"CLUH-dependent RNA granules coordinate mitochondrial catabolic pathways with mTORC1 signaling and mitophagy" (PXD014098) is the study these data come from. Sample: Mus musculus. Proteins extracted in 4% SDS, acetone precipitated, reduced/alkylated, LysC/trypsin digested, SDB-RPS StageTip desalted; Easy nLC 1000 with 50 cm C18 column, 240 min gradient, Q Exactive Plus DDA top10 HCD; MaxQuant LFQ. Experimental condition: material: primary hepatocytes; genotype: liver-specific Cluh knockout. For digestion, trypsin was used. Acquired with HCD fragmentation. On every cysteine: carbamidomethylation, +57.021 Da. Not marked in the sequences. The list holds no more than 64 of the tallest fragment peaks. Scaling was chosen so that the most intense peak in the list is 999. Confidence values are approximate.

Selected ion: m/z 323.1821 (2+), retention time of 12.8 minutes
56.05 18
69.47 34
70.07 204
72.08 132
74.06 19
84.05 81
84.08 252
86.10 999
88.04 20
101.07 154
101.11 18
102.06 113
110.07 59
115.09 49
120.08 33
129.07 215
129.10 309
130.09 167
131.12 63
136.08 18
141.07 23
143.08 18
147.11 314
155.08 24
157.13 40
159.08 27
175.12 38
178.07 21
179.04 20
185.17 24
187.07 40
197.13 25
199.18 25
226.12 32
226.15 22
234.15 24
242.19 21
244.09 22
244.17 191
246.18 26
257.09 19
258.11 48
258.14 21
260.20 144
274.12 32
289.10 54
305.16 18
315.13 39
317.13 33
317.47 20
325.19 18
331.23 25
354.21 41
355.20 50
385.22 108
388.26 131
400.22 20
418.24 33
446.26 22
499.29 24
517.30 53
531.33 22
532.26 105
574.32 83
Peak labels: y1 147.11, y2 260.20, y3 331.23, y4 388.26, y5 517.30, y6 574.32, b2 129.07, b3 258.11, b4 315.13, y1-H2O 129.10, y1-NH3 130.09, y2-H2O 242.19, y5-H2O 499.29, a2 101.07, GE-CO internal 159.08, GE internal 187.07, GEG internal 244.09, imm E-H2O 84.05, imm K-NH3 84.08, imm L/I 86.10, imm K 101.11, imm E 102.06
Top hit: AGEGALK (0.99)
Modified residues: none
Elemental formula: C27H48N8O10
Calculated monoisotopic mass: 644.3493 Da
Mass error: +0.5 ppm
Matched intensity: 64%
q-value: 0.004
Precursor neutral mass: 644.350 Da
Stretches of unproven order: none